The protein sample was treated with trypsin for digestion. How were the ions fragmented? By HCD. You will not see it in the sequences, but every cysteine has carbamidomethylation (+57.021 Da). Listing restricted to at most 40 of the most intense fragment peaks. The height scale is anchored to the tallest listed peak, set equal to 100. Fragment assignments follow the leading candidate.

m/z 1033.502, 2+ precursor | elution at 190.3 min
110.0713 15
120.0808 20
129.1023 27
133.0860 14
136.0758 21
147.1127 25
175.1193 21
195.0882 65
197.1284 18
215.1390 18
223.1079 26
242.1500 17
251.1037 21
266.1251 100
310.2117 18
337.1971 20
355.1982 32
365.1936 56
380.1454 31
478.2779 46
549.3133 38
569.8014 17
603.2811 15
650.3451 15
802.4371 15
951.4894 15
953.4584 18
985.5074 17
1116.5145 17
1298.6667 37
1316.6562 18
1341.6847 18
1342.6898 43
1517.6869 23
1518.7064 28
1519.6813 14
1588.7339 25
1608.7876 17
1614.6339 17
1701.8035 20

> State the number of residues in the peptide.
Length: 19 residues.

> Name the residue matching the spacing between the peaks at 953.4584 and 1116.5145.
The gap is 163.0561, which matches tyrosine (Y), residue mass 163.0633.

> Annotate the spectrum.
147.11 y1+ +K
650.35 y5+
953.46 y8+ +SSE
1116.51 y9+ +Y
1517.69 y13+
1588.73 y14+ +A
1701.80 y15+ +L
195.09 b2+ +GH
266.13 b3+ +A
365.19 b4+ +V
478.28 b5+ +L
549.31 b6+ +A
129.10 y1-H2O+
337.20 a4+
223.11 YS-CO internal
242.15 LAG internal
251.10 YS internal
110.07 immonium H
120.08 immonium F
136.08 immonium Y

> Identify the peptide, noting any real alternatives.
GHAVLAGMNVYSSEFENIK
Match confidence: 99%
Close rivals: none

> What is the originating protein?
Protein disulfide-isomerase A5 (PDIA5, Q14554), residues 201 to 219.